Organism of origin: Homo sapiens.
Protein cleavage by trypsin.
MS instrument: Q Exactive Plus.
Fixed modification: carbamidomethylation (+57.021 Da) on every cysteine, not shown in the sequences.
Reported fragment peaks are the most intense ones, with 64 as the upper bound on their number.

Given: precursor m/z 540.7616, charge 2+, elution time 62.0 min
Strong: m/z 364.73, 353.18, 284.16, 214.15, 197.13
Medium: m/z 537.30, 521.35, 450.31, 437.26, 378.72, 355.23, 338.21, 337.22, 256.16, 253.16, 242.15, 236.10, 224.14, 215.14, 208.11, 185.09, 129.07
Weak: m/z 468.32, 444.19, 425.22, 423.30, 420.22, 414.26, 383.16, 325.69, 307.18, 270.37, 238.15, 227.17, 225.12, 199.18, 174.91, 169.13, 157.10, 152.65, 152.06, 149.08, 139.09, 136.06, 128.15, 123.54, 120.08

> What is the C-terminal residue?
Residue: valine (V).

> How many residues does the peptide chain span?
The peptide is 9 residues long.

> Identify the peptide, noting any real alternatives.
QILIACS[Phospho]PV [high]

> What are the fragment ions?
197.13 [y2-H2O]; 214.15 [a2]; 215.14 [y2]; 224.14 [b2-H2O]; 225.12 [b2-NH3]; 242.15 [b2]; 284.16 [y3-H3PO4]; 337.22 [b3-H2O]; 338.21 [b3-NH3]; 355.23 [b3]; 444.19 [y4-H3PO4]; 450.31 [b4-H2O]; 468.32 [b4]; 521.35 [b5-H2O]

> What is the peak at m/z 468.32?
The peak at m/z 468.32 belongs to b4, i.e. the first 4 residues (QILI), charge 1+.

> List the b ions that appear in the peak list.
b2, b3 and b4.

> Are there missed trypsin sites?
Count: 0.

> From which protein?
Deoxynucleotidyltransferase terminal-interacting protein 2 (DNTTIP2, Q5QJE6), residues 111 to 119.